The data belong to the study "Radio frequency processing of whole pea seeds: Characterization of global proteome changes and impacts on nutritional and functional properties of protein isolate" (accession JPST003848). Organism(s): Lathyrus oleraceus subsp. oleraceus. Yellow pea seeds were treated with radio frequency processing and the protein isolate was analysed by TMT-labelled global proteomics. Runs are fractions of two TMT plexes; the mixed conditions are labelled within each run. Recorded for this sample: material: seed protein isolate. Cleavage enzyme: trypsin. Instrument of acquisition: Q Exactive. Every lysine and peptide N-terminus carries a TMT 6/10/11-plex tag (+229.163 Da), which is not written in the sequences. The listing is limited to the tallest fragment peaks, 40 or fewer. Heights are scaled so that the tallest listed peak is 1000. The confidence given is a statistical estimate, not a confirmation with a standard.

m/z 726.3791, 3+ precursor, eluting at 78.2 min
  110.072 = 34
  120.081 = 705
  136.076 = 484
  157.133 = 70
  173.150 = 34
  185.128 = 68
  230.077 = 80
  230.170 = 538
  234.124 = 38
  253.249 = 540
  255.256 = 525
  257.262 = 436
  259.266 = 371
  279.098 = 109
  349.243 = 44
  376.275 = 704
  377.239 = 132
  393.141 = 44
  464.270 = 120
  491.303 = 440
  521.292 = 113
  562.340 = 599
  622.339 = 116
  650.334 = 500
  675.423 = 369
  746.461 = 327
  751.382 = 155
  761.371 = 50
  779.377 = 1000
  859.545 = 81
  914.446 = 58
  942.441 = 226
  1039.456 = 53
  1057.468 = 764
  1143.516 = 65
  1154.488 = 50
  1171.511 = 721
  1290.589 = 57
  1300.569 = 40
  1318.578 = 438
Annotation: 376.275 y1+ +K, 491.303 y2+ +D, 562.340 y3+ +A, 675.423 y4+ +L, 746.461 y5+ +A, 859.545 y6+ +L, 377.239 b1+ +F, 464.270 b2+ +S, 521.292 b3+ +G, 650.334 b4+ +E, 779.377 b5+ +E, 942.441 b6+ +Y, 1057.468 b7+ +D, 1171.511 b8+ +N, 1318.578 b9+ +F, 761.371 b5-H2O+, 1039.456 b7-H2O+, 1154.488 b8-NH3+, 1300.569 b9-H2O+, 349.243 a1+, 622.339 a4+, 751.382 a5+, 914.446 a6+, 1143.516 a8+, 1290.589 a9+, 157.133 LA-CO internal, 185.128 LA internal, 230.077 DN internal, 279.098 YD internal, 393.141 YDN internal, 120.081 imm(F), 136.076 imm(Y), 230.170 intact tag
Suggested sequence: FSGEEYDNFLALADK
P(correct): 0.99
Calculated mass: 2176.1094 Da
Share of listed intensity explained: 83%
Backbone bonds with an ion: 14 of 14
From protein: Protein disulfide-isomerase (KIW84_052612, A0A9D4WP68)
Protein's organism: Pisum sativum
Measured neutral mass: 2176.115 Da
Stretches of unproven order: none